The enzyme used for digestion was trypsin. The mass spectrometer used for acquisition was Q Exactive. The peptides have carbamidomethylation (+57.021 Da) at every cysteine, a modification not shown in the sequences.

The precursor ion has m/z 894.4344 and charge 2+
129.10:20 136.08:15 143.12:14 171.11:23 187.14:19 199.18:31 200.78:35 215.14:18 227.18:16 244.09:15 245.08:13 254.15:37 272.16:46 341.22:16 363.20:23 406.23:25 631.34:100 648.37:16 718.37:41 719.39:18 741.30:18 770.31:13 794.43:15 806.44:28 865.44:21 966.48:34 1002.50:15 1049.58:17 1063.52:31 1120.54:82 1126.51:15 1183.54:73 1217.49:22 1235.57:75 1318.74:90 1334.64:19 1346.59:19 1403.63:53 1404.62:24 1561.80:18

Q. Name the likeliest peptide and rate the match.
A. GLTLGYGCTFSPQTGTK
Confidence: almost certain, 99%

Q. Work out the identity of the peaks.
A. {"y1-H2O": 129.10, "Y immonium": 136.08, "a2": 143.12, "b2": 171.11, "int. LT-CO": 187.14, "int. LT": 215.14, "b3-H2O": 254.15, "b3": 272.16, "y4": 406.23, "y6": 631.34, "y7": 718.37, "y8": 865.44, "y9": 966.48, "y10": 1126.51, "y11": 1183.54, "y12": 1346.59, "y13": 1403.63}

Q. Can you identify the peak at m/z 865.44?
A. The peak at m/z 865.44 is assigned to y8, which represents the last 8 residues (FSPQTGTK), charge 1+.

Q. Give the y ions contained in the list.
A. y4, y6, y7, y8, y9, y10, y11, y12 and y13.